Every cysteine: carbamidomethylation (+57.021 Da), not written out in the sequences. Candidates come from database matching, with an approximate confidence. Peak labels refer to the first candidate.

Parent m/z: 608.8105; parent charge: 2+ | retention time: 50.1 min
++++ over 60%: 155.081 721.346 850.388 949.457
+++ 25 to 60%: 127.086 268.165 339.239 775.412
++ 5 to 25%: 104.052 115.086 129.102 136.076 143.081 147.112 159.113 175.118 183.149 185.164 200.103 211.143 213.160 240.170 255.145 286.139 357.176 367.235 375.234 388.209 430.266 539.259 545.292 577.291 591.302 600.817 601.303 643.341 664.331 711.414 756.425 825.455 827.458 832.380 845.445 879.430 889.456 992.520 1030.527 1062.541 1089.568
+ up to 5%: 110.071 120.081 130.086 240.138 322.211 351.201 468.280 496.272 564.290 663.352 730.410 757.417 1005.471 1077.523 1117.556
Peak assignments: {"y1": 175.118, "y3": 375.234, "y5": 577.291, "y6": 664.331, "y7": 721.346, "y8": 850.388, "y9": 949.457, "y10": 1062.541, "b2": 155.081, "b3": 268.165, "b4": 367.235, "b5": 496.272, "y8-18": 832.380, "a2": 127.086, "a3": 240.170, "a5": 468.280, "int. PI-28": 183.149, "int. IV-28": 185.164, "int. PI": 211.143, "int. IV": 213.160, "int. VEG": 286.139}
Hits:
#1 GPIVEGSSDVTR: confident, 99%
Calculated mass: 1215.6095 Da; Precursor mass error: -2.5 ppm; Share of listed intensity explained: 60%; Backbone bonds with an ion: 8 of 11; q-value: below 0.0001; From protein: Cation-transporting ATPase (RL1869, Q1MI47); Protein's organism: Rhizobium johnstonii; Precursor neutral mass: 1215.606 Da; Residues the ladder does not order: G1-P2, S8-D9, V10-T11
Probable co-eluting peptide: KPLSEVAFNGR (2+), giving b3 339.239, y5 564.290, y6 663.352, y8 879.430, y9 992.520, y10 1089.568

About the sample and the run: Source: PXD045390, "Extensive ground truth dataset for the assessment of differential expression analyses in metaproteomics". The proteins were cleaved with trypsin. Data were collected with HCD fragmentation on Orbitrap Exploris 480.